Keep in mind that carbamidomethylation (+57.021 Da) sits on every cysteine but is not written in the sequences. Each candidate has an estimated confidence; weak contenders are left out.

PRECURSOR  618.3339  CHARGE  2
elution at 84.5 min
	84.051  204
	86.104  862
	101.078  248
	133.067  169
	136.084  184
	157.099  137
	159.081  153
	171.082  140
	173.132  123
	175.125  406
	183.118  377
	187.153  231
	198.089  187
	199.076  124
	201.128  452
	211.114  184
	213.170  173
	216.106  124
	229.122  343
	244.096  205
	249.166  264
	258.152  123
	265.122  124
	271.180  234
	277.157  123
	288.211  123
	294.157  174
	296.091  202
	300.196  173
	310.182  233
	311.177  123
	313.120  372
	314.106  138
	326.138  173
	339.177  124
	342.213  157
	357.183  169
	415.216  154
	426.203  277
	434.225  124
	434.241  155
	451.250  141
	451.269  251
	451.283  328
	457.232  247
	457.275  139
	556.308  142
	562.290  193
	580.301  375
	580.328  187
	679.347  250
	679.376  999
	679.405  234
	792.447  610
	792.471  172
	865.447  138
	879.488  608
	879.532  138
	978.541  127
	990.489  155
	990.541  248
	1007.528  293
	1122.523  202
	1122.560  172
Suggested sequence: LDQSIVEYIR - near certain, 99%
Modifications: none
Elemental formula: C55H90N14O18
Theoretical neutral mass: 1234.6558 Da
Precursor mass error: -2.0 ppm
Precursor neutral mass: 1234.653 Da
Stretches of unproven order: none
Peak labels:
| m/z | ion |
|---|---|
| 175.13 | y1 |
| 201.13 | a2 |
| 211.11 | b2-18 |
| 229.12 | b2 |
| 271.18 | y2-17 |
| 288.21 | y2 |
| 300.20 | int(SIV) |
| 339.18 | b3-18 |
| 357.18 | b3 |
| 426.20 | b4-18 |
| 434.24 | y3-17 |
| 451.27 | y3 |
| 562.29 | y4-18 |
| 580.30 | y4 |
| 679.38 | y5 |
| 792.47 | y6 |
| 879.49 | y7 |
| 990.54 | y8-17 |
| 1007.53 | y8 |
| 1122.56 | y9 |

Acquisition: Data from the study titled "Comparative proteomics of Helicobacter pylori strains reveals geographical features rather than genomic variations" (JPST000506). Recorded for this sample: organism: Helicobacter pylori. Digestion enzyme: trypsin.